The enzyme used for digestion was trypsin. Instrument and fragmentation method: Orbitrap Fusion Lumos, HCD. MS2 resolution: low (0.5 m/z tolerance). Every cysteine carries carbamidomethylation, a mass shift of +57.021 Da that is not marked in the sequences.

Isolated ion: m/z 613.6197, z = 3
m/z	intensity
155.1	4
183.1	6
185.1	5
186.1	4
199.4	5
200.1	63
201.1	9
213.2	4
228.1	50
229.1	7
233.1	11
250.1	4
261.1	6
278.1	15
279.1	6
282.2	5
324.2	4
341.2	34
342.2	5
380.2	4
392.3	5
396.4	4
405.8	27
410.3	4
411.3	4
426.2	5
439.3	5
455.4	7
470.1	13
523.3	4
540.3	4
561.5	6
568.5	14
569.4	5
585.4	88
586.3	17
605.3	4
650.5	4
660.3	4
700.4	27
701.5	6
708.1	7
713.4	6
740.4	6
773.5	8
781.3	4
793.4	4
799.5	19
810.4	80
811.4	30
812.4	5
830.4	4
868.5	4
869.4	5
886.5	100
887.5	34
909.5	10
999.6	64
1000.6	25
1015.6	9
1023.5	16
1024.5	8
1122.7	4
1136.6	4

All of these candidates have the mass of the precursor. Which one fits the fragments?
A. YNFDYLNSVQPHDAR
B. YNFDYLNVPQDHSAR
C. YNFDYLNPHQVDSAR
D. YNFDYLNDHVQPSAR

Candidate B, YNFDYLNVPQDHSAR. In terms of matched b and y ions, the counts are 12 for A, 15 for B, 11 for C and 10 for D.

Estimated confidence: 99%
Matched peaks:
y2-H2O: 228.1
a2: 250.1
b2-NH3: 261.1
b2: 278.1
y7^2: 405.8
y8^2: 455.4
y4: 470.1
b4-NH3: 523.3
b4: 540.3
y5: 585.4
y5+i: 586.3
y11^2: 650.5
y12^2: 708.1
y6: 713.4
y13^2: 781.3
y7-NH3: 793.4
y7: 810.4
y7+i: 811.4
y8: 909.5
y9: 1023.5
y9+i: 1024.5
y10: 1136.6